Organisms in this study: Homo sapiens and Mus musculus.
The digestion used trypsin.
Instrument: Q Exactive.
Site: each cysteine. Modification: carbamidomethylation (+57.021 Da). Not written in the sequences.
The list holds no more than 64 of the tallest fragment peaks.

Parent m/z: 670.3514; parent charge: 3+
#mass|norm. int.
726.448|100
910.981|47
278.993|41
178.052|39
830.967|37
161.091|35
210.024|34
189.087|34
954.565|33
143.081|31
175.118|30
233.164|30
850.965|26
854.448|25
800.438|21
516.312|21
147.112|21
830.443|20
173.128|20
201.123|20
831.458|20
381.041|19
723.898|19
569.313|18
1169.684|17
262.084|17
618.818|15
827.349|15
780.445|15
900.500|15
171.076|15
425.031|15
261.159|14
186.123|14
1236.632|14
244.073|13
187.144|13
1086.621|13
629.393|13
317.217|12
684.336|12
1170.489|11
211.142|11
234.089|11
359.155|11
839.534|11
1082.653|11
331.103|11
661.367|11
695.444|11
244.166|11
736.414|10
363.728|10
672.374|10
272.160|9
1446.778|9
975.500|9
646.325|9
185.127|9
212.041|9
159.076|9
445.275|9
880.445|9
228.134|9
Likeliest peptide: STCTINYSKDLPLAQGIK
ID confidence: 99%
Elemental formula: C87H145N23O29S | Theoretical neutral mass: 2008.0299 Da | Precursor error: +1.2 ppm | Observed mass: 2008.032 Da | Residues the ladder does not order: S1-T2, N6-Y7, G16-I17
Marked peaks:
  147.112 y1
  161.091 a2
  171.076 b2-H2O
  185.127 internal-LA
  189.087 b2
  211.142 internal-LP
  228.134 internal-IN
  234.089 internal-TC-CO
  244.073 internal-TC-H2O
  262.084 internal-TC
  317.217 y3
  331.103 b3-H2O
  363.728 y7²⁺
  445.275 y4
  516.312 y5
  629.393 y6
  723.898 y13²⁺
  726.448 y7
  780.445 y14²⁺
  830.967 y15²⁺
  839.534 y8
  910.981 y16²⁺
  954.565 y9
  1082.653 y10
  1169.684 y11
  1446.778 y13
Likely co-fragmented peptide: FLGTEPEPDAVGLDSGHIR, 3+, precursor 670.67. Ions: y1 175.118, b2 261.159, y5 569.313, y6 684.336, y8 854.448, y12 1236.632